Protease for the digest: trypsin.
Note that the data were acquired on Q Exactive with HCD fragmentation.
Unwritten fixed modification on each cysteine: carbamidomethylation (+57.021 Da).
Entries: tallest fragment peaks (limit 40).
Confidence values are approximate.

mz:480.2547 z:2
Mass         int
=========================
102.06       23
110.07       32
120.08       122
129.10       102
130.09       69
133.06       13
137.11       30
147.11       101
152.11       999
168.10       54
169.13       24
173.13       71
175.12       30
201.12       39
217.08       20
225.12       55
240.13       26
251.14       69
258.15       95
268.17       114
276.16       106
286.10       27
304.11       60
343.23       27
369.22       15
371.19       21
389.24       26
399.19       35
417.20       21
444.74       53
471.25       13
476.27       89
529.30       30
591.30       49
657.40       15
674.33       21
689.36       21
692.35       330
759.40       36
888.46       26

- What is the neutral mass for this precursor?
  That works out to 958.495 Da: (m/z − 1.00728) × 2.

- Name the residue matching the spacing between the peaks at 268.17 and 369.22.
  Spacing 101.05 -> threonine (T), residue mass 101.05.

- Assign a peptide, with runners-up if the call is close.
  {"AK[Crotonyl]TDSIEK": "fairly confident, 90%"}

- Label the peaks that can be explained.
  692.35: y6+, 268.17: b2+, 276.16: y2+, 129.10: y1-H2O+, 147.11: y1+, 258.15: y2-H2O+, 476.27: y4+, 130.09: y1-NH3+, 251.14: b2-NH3+, 304.11: int. TDS, 444.74: y7++, 591.30: y5+, 286.10: int. TDS-H2O, 888.46: y7+, 389.24: y3+, 102.06: imm. E, 674.33: y6-H2O+, 417.20: int. TDSI, 369.22: b3+, 471.25: p-H2O++

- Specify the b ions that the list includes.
  b2 and b3.

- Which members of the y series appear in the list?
  y1, y2, y3, y4, y5, y6 and y7.

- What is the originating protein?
  Large ribosomal subunit protein uL11 (rplK, P0A7J9), residues 44 to 51.